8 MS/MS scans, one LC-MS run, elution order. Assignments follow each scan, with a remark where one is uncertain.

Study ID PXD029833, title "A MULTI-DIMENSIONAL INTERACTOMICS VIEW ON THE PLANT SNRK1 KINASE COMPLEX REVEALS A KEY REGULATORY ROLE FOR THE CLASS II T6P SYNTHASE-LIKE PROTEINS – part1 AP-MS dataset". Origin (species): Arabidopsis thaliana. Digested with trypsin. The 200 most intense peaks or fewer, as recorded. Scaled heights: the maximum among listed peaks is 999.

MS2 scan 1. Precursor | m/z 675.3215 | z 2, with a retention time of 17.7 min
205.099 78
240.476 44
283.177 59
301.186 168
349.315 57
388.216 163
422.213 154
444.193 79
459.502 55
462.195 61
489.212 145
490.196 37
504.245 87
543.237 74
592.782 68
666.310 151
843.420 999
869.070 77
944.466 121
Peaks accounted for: 205.099 b2+ | 283.177 y3-H2O+ | 301.186 y3+ | 388.216 y4+ | 422.213 y9++ | 489.212 b5-H2O+ | 490.196 b5-NH3+ | 543.237 internal PATADS | 592.782 y13-H2O++ | 666.310 precursor-H2O++ | 843.420 y9+ | 944.466 y10+
What it could be:
#1 FGSNTPATADSPGK (probable, 90%)

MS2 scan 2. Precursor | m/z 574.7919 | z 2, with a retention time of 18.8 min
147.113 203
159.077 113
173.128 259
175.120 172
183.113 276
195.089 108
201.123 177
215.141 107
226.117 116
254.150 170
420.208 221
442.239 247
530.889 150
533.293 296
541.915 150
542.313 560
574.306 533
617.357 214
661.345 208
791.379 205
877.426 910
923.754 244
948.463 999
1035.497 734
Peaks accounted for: 147.113 y1+ | 159.077 internal SA | 173.128 a2+ | 183.113 b2-H2O+ | 201.123 b2+ | 254.150 b3-H2O+ | 420.208 y4+ | 533.293 y5+ | 661.345 y6+ | 877.426 y8+ | 948.463 y9+ | 1035.497 y10+
What it could be:
#1 LSASEQLGSEK (confident, 99%)

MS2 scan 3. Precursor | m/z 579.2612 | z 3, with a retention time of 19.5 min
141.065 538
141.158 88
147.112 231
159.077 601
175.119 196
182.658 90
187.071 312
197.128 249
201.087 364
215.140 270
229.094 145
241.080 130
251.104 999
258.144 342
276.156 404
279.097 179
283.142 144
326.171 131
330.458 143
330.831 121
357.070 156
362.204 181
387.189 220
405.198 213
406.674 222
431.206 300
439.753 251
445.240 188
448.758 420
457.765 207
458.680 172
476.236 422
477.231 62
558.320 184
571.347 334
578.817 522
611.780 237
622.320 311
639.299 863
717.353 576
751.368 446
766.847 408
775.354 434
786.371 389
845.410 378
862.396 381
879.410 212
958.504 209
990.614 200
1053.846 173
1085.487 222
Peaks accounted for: 147.112 y1+ | 159.077 a2+ | 187.071 b2+ | 258.144 y2-H2O+ | 276.156 y2+ | 387.189 y3-H2O+ | 405.198 y3+ | 476.236 y4+ | 611.780 y10++ | 639.299 y5+ | 766.847 y13-NH3++ | 775.354 y13++ | 786.371 y6+ | 1085.487 y9+
What it could be:
#1 GENNVHNNAFYAEEK (confident, 99%)

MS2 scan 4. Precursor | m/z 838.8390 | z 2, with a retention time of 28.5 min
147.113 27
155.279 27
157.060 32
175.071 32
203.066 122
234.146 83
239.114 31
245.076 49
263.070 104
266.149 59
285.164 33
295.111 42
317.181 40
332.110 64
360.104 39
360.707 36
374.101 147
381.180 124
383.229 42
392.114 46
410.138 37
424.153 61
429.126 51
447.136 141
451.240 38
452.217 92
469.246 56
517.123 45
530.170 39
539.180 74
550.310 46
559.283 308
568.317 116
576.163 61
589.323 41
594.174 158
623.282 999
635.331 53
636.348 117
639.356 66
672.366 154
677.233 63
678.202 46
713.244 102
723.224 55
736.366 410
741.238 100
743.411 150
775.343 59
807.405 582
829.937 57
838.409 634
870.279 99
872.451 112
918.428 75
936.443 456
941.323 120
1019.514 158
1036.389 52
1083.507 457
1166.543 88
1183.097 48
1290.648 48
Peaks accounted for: 147.113 y1+ | 175.071 a2+ | 203.066 b2+ | 234.146 y2+ | 245.076 internal DE | 263.070 internal DM[+15.9949] | 295.111 internal M[+15.9949]F | 317.181 y3-CH4SO+ | 332.110 b3+ | 360.104 internal DED | 374.101 internal EDM[+15.9949]-H2O | 381.180 y3+ | 392.114 internal EDM[+15.9949] | 410.138 internal DM[+15.9949]F | 424.153 internal M[+15.9949]FE | 429.126 b4-H2O+ | 447.136 b4+ | 452.217 y4+ | 530.170 b5-CH4SO+ | 539.180 internal EDM[+15.9949]F | 559.283 y6-CH4SO+ | 576.163 b5-H2O+ | 594.174 b5+ | 623.282 y6+ | 672.366 y7-CH4SO+ | 713.244 a6+ | 723.224 b6-H2O+ | 736.366 y7+ | 741.238 b6+ | 807.405 y8+ | 870.279 b7+ | 872.451 y9-CH4SO+ | 918.428 y9-H2O+ | 936.443 y9+ | 941.323 b8+ | 1019.514 y10-CH4SO+ | 1036.389 b9-H2O+ | 1083.507 y10+
What it could be:
#1 SDEDM[+15.9949]FEAIGNAM[+15.9949]SK (confident, 99%)

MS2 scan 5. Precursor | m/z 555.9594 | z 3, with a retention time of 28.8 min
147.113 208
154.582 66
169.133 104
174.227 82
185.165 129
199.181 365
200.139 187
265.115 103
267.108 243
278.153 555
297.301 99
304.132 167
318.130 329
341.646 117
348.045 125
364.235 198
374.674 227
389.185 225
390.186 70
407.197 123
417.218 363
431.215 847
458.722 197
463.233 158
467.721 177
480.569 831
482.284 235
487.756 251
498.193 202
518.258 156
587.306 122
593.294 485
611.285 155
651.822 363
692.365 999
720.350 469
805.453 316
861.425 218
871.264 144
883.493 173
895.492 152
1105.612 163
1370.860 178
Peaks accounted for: 147.113 y1+ | 199.181 a2+ | 267.108 internal HE | 278.153 y2+ | 364.235 b3+ | 389.185 y3-H2O+ | 390.186 y3-H2O+ isotope | 407.197 y3+ | 431.215 b8++ | 480.569 y13+++ | 487.756 b9++ | 587.306 y11++ | 593.294 y5+ | 651.822 y12++ | 692.365 y6+ | 720.350 y13++ | 805.453 y7+ | 861.425 b8+
What it could be:
#1 LLHESSGHIVSVEMK (confident, 99%)

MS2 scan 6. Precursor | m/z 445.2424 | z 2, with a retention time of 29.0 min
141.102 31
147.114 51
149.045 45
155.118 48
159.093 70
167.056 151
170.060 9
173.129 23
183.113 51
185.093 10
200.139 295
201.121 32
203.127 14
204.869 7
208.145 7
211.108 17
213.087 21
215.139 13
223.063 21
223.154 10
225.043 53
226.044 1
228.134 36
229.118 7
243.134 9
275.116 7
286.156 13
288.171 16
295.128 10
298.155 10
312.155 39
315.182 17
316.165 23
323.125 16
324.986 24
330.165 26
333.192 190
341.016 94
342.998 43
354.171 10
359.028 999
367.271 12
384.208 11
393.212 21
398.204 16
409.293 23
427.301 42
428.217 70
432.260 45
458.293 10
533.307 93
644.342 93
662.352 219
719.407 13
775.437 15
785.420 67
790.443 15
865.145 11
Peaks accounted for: 147.114 y1+ | 159.093 W immonium | 200.139 a2+ | 211.108 b2-NH3+ | 228.134 b2+ | 312.155 internal ETV-H2O | 315.182 y2-H2O+ | 316.165 y2-NH3+ | 330.165 internal ETV | 333.192 y2+ | 432.260 y3+ | 533.307 y4+ | 644.342 y5-H2O+ | 662.352 y5+ | 775.437 y6+
What it could be:
#1 NIETVWK (confident, 99%)

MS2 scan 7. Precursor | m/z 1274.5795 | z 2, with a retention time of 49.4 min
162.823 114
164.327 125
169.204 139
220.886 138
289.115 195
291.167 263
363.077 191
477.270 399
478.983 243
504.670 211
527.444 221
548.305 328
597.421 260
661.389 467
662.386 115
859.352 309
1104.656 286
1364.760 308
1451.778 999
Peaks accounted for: 289.115 b3+ | 291.167 y3+ | 477.270 y5+ | 548.305 y6+ | 661.389 y7+ | 1451.778 y14+
What it could be:
#1 SNSMDGEMSSASFNIESILASVSGK (probable, 90%)

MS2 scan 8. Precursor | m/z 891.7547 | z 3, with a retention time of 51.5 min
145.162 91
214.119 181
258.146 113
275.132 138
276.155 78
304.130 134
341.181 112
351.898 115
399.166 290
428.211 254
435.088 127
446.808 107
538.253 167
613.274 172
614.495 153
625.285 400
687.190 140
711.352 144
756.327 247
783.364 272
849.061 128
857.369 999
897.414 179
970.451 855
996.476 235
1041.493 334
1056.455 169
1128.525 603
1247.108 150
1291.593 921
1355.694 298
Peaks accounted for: 214.119 b2+ | 258.146 y2-H2O+ | 276.155 y2+ | 399.166 internal PWD | 538.253 y4+ | 625.285 y5+ | 711.352 b6+ | 756.327 y6+ | 857.369 y7+ | 897.414 b8+ | 970.451 y8+ | 996.476 b9+ | 1041.493 y9+ | 1128.525 y10+ | 1291.593 y11+
What it could be:
#1 VNPWDVDAVADSLYSAITMSDFEK (possible, 50%)
#2 VNPWDVDAVADSIYSAITMSDFEK (possible, 50%)